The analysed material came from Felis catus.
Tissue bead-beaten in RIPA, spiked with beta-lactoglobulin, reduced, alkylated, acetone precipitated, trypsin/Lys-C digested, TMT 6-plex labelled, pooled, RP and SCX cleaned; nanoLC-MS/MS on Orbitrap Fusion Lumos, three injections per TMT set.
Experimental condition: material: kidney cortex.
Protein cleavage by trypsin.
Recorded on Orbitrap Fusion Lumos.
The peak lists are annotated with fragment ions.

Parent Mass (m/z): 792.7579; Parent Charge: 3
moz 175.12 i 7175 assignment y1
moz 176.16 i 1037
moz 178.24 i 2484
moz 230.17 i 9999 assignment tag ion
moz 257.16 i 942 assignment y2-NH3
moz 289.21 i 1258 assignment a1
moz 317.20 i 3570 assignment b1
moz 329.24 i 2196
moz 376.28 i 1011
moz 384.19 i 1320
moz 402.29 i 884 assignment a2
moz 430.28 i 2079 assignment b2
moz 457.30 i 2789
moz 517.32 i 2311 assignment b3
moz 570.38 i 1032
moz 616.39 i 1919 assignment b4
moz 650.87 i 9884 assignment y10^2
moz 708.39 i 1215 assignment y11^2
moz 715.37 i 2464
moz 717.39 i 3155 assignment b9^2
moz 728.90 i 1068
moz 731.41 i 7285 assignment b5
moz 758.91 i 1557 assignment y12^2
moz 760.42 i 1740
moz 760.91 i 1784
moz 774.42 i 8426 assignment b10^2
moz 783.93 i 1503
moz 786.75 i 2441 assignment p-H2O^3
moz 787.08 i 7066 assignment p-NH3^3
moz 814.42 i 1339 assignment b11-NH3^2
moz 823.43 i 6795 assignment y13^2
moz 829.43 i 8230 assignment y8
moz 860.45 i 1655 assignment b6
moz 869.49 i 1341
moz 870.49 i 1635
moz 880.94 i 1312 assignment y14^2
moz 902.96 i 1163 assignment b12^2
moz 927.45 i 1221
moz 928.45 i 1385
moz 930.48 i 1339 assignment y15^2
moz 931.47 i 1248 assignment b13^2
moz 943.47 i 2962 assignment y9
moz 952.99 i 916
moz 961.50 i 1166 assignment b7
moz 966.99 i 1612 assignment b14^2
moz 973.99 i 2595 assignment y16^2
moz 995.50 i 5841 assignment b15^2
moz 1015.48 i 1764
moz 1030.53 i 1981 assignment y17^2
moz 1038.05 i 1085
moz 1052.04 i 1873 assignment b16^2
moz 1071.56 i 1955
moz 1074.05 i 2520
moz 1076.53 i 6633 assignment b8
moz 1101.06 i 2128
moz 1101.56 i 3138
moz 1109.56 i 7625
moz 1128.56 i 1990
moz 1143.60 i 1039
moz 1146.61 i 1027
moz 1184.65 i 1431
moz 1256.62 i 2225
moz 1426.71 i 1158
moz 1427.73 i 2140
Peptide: [TMT6plex]-SLSVDETDK[TMT6plex]NPC[Carbamidomethyl]GAGIVR - 99%
PTMs: a TMT 6/10/11-plex tag on the N-terminus, a TMT 6/10/11-plex tag on K9 and carbamidomethylation on C12
Precursor error: -0.1 ppm
Share of listed intensity explained: 67%
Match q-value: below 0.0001
Protein match: Cordon-bleu ubiquitin-like domain-containing protein (COBLL1, A0ABI7ZK83)
Location: 413-430
Residues the ladder does not order: P11-C12